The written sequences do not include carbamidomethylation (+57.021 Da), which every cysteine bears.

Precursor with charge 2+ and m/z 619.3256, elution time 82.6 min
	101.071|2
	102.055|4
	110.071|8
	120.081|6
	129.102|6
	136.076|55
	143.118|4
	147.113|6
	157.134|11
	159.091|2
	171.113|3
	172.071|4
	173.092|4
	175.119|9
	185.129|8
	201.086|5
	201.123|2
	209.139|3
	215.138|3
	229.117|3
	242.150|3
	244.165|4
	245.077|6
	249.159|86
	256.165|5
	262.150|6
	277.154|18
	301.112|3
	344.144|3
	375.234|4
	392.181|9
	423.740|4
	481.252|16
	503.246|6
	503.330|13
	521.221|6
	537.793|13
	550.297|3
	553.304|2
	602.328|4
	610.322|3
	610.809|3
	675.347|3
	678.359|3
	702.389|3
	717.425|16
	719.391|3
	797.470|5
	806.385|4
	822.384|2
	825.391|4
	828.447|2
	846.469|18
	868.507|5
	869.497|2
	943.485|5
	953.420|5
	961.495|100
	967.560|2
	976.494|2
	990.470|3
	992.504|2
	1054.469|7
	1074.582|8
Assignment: YIDEVDKISR 99%
Mods: none; Calculated monoisotopic mass: 1236.6350 Da; Precursor error: +1.3 ppm; Matched intensity: 72%; Cleavages seen: 8 of 9; Precursor neutral mass: 1236.637 Da; Specificity: one end was not made by the enzyme; Residues whose order the peaks leave open: V5-D6
Fragment matches: 175.119 = y1, 262.150 = y2, 375.234 = y3, 503.330 = y4, 717.425 = y6, 846.469 = y7, 423.740 = y7²⁺, 961.495 = y8, 481.252 = y8²⁺, 1074.582 = y9, 537.793 = y9²⁺, 277.154 = b2, 392.181 = b3, 521.221 = b4, 976.494 = b8, 943.485 = y8-H2O, 249.159 = a2, 610.322 = precursor-H2O²⁺, 610.809 = precursor-NH3²⁺, 201.123 = internal IS, 229.117 = internal ID, 245.077 = internal DE, 344.144 = internal DEV, 102.055 = immonium E, 136.076 = immonium Y

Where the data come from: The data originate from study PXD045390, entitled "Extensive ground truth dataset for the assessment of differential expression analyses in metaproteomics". The peptides result from digestion with trypsin. Data were collected with HCD fragmentation on Orbitrap Exploris 480.